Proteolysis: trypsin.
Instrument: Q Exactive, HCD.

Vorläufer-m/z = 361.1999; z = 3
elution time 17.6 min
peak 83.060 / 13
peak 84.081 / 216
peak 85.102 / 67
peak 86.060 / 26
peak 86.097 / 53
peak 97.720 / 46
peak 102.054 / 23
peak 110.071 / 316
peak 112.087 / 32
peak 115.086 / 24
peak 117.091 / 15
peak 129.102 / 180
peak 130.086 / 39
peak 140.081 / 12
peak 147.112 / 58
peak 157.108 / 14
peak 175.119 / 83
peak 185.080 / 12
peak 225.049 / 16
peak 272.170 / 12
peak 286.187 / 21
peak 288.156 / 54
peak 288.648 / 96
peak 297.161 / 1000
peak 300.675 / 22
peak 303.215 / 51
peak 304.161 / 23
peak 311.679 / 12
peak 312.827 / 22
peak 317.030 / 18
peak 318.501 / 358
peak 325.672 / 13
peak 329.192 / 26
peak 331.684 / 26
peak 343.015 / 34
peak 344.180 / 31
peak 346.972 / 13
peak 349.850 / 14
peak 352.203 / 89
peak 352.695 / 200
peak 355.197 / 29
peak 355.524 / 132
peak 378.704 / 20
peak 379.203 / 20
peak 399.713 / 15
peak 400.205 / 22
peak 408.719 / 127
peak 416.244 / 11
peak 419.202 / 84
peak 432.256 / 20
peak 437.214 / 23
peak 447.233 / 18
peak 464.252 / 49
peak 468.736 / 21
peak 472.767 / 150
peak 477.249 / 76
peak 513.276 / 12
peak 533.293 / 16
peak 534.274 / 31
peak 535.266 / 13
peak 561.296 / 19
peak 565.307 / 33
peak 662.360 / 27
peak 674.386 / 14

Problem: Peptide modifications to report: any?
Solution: No.

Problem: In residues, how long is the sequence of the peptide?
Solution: 8 amino acid residues.

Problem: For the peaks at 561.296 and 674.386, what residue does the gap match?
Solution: Difference 113.090, in line with leucine or isoleucine (L/I) (residue mass 113.084).

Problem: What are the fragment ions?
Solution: 84.081 immonium K-NH3; 86.097 immonium L/I; 102.054 immonium E; 110.071 immonium H; 112.087 immonium R-NH3; 129.102 y1-H2O; 130.086 y1-NH3; 147.112 y1; 286.187 y2-NH3; 303.215 y2; 325.672 b5^2+; 355.197 prec-H2O^3+; 355.524 prec-NH3^3+; 432.256 y3; 464.252 y7-NH3^2+; 472.767 y7^2+; 513.276 internal NRLE; 561.296 y4; 674.386 y5

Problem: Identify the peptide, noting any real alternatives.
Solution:
- HNRLEERK - 99%

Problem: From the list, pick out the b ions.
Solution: b5.

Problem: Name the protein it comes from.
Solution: Eukaryotic translation initiation factor 3 subunit A (EIF3A, Q14152), residues 788 to 795.